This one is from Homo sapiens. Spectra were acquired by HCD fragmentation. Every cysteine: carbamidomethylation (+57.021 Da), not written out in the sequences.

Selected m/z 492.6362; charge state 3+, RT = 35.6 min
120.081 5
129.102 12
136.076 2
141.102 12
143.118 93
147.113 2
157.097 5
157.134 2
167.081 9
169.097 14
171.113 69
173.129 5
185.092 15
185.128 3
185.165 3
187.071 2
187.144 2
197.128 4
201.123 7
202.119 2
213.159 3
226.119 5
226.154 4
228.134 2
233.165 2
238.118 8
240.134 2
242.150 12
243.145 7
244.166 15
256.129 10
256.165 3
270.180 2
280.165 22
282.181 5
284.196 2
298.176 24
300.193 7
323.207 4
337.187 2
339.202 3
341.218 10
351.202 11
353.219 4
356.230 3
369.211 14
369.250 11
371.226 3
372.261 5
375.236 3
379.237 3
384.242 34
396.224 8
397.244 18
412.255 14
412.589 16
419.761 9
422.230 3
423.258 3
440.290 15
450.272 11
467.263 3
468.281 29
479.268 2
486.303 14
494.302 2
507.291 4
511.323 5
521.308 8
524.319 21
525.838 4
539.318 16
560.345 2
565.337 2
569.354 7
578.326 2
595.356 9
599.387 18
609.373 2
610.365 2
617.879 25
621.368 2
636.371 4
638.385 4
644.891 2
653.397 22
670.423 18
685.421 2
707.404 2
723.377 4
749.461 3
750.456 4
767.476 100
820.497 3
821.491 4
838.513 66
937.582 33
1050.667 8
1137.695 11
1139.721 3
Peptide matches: {"AVAPSLVAPALNKPK": "99%"}
Formula: C68H118N18O18; Calculated monoisotopic mass: 1474.8871 Da; Precursor error: -0.3 ppm; Intensity explained: 86%; Bond coverage: 13 of 14; Protein: Microtubule-associated protein RP/EB family member 1 (MAPRE1, Q15691); Protein's organism: Homo sapiens; Observed mass: 1474.887 Da; Stretches of unproven order: A1-V2
Annotated peaks: 767.476 [y7]; 143.118 [a2]; 171.113 [b2]; 838.513 [y8]; 384.242 [y7²⁺]; 937.582 [y9]; 468.281 [int PSLVA]; 617.879 [y12²⁺]; 298.176 [int PSL]; 653.397 [y13²⁺]; 280.165 [int PSL-H2O]; 524.319 [int PALNK]; 397.244 [int PSLV]; 599.387 [y5]; 670.423 [y6]; 412.589 [y12³⁺ 13C]; 539.318 [b6]; 185.092 [int PS]; 244.166 [y2]; 169.097 [int AP]; 369.211 [int APSL]; 486.303 [y4]; 412.255 [y12³⁺]; 141.102 [int AP-CO]; 242.150 [b3]; 129.102 [y1-H2O]; 1137.695 [y11]; 256.129 [int APS]; 419.761 [y8²⁺]; 167.081 [int PS-H2O]; 238.118 [int APS-H2O]; 1050.667 [y10]; 396.224 [int PALN]; 521.308 [b6-H2O]; 300.193 [int SLV]; 243.145 [int NK]; 569.354 [y11²⁺]; 201.123 [int SL]; 282.181 [int PAL]; 372.261 [y3]; 173.129 [int SL-CO]; 511.323 [a6]; 157.097 [int PS-CO]; 525.838 [y10²⁺]; 821.491 [y8-NH3]; 353.219 [int APAL]; 638.385 [b7]; 750.456 [y7-NH3]; 226.154 [y2-H2O]; 371.226 [int SLVA]; 185.165 [int LV-CO]; 339.202 [b4]; 356.230 [int LNK]; 185.128 [int AL]; 213.159 [int LV]; 621.368 [int PALNKP]; 240.134 [int APA]; 147.113 [y1]; 284.196 [int LVA]; 560.345 [y11-H2O²⁺]; 157.134 [int AL-CO]; 565.337 [int PSLVAP]; 228.134 [int LN]